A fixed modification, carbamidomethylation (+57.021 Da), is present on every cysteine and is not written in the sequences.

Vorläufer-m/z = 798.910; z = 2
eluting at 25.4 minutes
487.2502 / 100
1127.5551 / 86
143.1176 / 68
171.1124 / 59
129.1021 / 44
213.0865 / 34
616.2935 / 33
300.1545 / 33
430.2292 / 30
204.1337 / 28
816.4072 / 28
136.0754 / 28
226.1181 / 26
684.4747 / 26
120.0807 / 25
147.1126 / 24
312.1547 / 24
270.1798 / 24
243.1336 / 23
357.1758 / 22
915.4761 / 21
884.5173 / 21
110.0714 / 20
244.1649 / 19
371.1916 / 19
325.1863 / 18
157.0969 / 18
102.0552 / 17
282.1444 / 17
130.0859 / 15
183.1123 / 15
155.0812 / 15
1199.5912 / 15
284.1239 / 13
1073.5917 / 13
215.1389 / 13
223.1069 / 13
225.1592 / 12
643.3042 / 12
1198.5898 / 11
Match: VGIEAPDVSLEGPEGK
Assignment confidence: 99%
Intensity explained: 75%; Backbone bonds with an ion: 11 of 15; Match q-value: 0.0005; Organism: Equus caballus
What each peak is:
mz,ion
147.1126,y1 +K
204.1337,y2 +G
430.2292,y4 +PE
487.2502,y5 +G
616.2935,y6 +E
816.4072,y8 +SL
915.4761,y9 +V
1127.5551,y11 +PD
1198.5898,y12 +A
157.0969,b2 +VG
270.1798,b3 +I
130.0859,y1-NH3
129.1021,a2
143.1176,int GI-CO
155.0812,int GP
171.1124,int GI
213.0865,int PD
215.1389,int IE-CO
243.1336,int IE
282.1444,int GIE-H2O
284.1239,int APD
300.1545,int GIE
312.1547,int PDV
371.1916,int GIEA
102.0552,E immonium
1199.5912,y12 13C

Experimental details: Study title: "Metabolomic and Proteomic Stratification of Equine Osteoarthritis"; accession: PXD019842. The sample was prepared from Equus caballus. Sample conditions: material: synovial fluid; extract: ProteoMiner depleted. Protein digestion was performed with trypsin. Acquisition instrument: Q Exactive.